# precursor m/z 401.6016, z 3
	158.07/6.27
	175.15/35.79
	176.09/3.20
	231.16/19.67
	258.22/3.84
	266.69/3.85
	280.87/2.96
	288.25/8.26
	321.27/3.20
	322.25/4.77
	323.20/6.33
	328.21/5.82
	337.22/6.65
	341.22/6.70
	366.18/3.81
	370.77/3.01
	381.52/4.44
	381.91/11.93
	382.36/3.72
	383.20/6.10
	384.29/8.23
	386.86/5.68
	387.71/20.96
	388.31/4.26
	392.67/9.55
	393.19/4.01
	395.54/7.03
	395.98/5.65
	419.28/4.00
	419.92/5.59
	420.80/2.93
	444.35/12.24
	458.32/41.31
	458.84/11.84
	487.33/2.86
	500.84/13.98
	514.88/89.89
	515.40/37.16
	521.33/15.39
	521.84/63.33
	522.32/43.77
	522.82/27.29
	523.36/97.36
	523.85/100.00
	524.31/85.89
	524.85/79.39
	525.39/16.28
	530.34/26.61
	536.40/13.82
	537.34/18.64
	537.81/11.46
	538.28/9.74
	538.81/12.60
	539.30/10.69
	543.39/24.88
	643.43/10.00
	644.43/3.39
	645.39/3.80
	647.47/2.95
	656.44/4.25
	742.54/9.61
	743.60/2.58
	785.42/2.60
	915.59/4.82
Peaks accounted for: y1 +R (175.15), y2 +L (288.25), y4 +EL (530.34), y5 +L (643.43), y5++ (322.25), y6 +V (742.54), b1++ +[+304.2071]-R (231.16), b2++ +V (280.87), b5 +LEL (915.59), b5++ (458.32), b6++ +L (514.88), y1-NH3 (158.07), y3-NH3 (384.29), b2-NH3 (543.39), b3-NH3 (656.44), b4-H2O++ (392.67), a3 (645.39), y5 isotope (644.43), y6 isotope (743.60)
Possible peptides:
#1 [+304.2071]-RVLELLR - 65%
#2 [+304.2071]-RVIELLR - 30%
Precursor neutral mass: 1201.783 Da

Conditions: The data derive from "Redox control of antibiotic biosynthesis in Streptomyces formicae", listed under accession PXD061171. The sample comes from Streptomyces formicae. Recorded for this sample: material: whole-cell biomass; medium: SFM agar; time: 5 days growth. The digesting enzyme was trypsin. Run on Orbitrap Eclipse, fragmented with CID. Fragments were measured at unit resolution, so match them within 0.5 m/z.